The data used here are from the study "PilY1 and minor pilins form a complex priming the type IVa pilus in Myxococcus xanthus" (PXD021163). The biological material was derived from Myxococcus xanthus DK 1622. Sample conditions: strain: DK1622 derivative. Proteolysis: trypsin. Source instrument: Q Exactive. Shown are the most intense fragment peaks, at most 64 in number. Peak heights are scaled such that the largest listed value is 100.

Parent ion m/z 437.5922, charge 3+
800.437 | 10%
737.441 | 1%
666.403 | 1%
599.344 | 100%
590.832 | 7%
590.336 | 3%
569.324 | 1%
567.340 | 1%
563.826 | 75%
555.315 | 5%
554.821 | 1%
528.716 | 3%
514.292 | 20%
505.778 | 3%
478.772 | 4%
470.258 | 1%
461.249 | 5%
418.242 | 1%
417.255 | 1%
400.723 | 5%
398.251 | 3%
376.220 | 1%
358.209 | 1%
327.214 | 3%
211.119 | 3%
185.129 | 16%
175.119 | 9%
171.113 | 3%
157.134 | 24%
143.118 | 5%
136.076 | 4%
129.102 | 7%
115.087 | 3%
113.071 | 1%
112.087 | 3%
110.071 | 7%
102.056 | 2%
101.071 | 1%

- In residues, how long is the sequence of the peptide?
  14 residues long.

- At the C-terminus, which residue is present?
  That is arginine (R).

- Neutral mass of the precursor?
  1309.755 Da = 3 × (m/z − 1.00728).

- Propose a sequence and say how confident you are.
  - IAVARPGGKGGATR (0.99)

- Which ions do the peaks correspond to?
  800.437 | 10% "y9+"
737.441 | 1% "?"
666.403 | 1% "?"
599.344 | 100% "y13++"
590.832 | 7% "y13-NH3++"
590.336 | 3% "y13-H2O++"
569.324 | 1% "?"
567.340 | 1% "?"
563.826 | 75% "y12++"
555.315 | 5% "y12-NH3++"
554.821 | 1% "y12-H2O++"
528.716 | 3% "?"
514.292 | 20% "y11++"
505.778 | 3% "y11-NH3++"
478.772 | 4% "y10++"
470.258 | 1% "y10-NH3++"
461.249 | 5% "y5+"
418.242 | 1% "?"
417.255 | 1% "b9-NH3++"
400.723 | 5% "y9++"
398.251 | 3% "int AVAR"
376.220 | 1% "y12+++"
358.209 | 1% "?"
327.214 | 3% "int VAR"
211.119 | 3% "?"
185.129 | 16% "b2+"
175.119 | 9% "y1+"
171.113 | 3% "int AV"
157.134 | 24% "a2+"
143.118 | 5% "int AV-CO"
136.076 | 4% "?"
129.102 | 7% "?"
115.087 | 3% "?"
113.071 | 1% "?"
112.087 | 3% "R-NH3 immonium"
110.071 | 7% "?"
102.056 | 2% "?"
101.071 | 1% "?"